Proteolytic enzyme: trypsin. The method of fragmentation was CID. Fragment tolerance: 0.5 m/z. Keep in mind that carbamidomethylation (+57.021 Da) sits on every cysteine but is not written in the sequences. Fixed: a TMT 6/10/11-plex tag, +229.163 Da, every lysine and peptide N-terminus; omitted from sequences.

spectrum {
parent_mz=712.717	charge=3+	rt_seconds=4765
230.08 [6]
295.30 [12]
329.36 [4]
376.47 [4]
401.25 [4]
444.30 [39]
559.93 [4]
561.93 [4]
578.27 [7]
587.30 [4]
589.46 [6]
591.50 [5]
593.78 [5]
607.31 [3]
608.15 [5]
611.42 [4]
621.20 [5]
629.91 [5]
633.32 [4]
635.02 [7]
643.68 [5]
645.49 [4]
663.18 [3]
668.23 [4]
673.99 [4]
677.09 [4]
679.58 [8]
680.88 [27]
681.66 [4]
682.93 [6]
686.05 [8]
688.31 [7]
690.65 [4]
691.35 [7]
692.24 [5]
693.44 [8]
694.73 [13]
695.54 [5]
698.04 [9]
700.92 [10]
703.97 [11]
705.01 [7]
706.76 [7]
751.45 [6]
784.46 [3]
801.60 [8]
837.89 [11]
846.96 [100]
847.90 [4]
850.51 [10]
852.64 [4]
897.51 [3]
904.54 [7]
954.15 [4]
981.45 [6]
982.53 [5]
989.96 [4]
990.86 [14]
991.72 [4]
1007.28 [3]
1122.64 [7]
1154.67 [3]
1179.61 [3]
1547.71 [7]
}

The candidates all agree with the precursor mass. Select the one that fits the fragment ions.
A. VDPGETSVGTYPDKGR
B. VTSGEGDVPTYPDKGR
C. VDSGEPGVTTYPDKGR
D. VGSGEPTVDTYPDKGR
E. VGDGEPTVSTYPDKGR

Select A (VDPGETSVGTYPDKGR). The matched b and y ions number 15 for A, 9 for B, 12 for C, 10 for D and 11 for E.

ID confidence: near certain
Fragment assignments:
295.30: y3^2+
329.36: b1
401.25: y5^2+
444.30: b2
561.93: y8^2+
589.46: y3
611.42: y9^2+
784.46: y5-17
801.60: y5
837.89: y14-18^2+
846.96: y14^2+
897.51: b7-18
904.54: y15^2+
981.45: b15^2+
1122.64: y8
1154.67: b10-18
1547.71: b13